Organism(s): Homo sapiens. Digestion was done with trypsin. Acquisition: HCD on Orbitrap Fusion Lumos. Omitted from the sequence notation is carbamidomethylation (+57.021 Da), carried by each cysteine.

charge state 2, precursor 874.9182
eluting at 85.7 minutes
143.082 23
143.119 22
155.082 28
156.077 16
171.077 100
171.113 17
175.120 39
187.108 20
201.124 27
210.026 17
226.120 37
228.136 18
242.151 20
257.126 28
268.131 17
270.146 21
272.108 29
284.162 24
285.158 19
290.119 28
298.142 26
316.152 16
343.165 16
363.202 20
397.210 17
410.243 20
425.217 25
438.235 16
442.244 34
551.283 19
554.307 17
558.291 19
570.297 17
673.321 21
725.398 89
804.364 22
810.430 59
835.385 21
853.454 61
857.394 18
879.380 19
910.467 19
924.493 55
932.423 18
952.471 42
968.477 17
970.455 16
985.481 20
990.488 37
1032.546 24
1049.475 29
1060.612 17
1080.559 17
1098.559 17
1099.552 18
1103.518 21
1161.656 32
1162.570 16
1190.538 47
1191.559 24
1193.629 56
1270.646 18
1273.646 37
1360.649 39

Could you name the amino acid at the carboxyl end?
Histidine (H).

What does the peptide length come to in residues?
Number of residues: 17.

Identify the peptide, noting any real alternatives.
{"MASVGLSDIAMDTTVTH": "99%"}

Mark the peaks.
- y1, 156.077
- y2, 257.126
- b3-18, 272.108
- b3, 290.119
- y5, 558.291
- y6, 673.321
- y7, 804.364
- y8-18, 857.394
- y10, 1103.518
- y11, 1190.538
- b12, 1191.559
- y13, 1360.649

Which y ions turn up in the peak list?
y1, y2, y5, y6, y7, y10, y11 and y13.

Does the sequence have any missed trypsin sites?
Count: 0.

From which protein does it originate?
Basement membrane-specific heparan sulfate proteoglycan core protein (HSPG2, P98160), residues 702 to 718.

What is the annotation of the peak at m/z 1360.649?
m/z 1360.649 is identified as y13, representing the last 13 residues (GLSDIAMDTTVTH), charge 1+.